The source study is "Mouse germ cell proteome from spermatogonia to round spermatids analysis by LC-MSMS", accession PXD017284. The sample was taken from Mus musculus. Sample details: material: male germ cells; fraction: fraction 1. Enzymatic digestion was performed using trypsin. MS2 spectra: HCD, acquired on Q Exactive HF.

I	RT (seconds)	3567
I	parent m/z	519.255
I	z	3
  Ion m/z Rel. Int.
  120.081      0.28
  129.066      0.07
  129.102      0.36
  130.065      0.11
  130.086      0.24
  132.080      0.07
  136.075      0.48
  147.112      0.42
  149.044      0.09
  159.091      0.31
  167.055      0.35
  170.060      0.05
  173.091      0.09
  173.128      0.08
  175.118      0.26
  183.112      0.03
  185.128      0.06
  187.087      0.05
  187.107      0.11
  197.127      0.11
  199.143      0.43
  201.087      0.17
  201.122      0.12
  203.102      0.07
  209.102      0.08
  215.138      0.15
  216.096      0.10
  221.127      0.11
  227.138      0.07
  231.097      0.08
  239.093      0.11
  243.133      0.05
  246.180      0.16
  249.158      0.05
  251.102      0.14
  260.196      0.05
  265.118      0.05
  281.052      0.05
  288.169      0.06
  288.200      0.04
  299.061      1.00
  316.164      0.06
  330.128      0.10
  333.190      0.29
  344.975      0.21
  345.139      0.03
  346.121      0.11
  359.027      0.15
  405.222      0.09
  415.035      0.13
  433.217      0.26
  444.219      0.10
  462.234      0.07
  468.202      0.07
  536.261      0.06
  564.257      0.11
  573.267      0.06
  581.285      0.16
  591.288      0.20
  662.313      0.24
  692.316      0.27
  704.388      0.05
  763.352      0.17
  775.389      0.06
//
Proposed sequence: ELAHMQALAEEWK
How sure: near certain
Could also be: nothing close
Modifications: none; Monoisotopic mass: 1554.7501 Da; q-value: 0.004; From protein: Centrosomal protein of 120 kDa (Cep120, Q7TSG1); Taxon: Mus musculus
Peak labels: 129.102 [y1-H2O], 130.086 [y1-NH3], 147.112 [y1], 159.091 [immonium W], 215.138 [a2], 243.133 [b2], 316.164 [y2-NH3], 330.128 [internal AEE], 333.190 [y2], 433.217 [b4-H2O], 444.219 [y3-H2O], 462.234 [y3], 468.202 [internal AHMQ], 564.257 [b5-H2O], 573.267 [y4-H2O], 662.313 [y5], 692.316 [b6-H2O], 763.352 [b7-H2O], 775.389 [y6]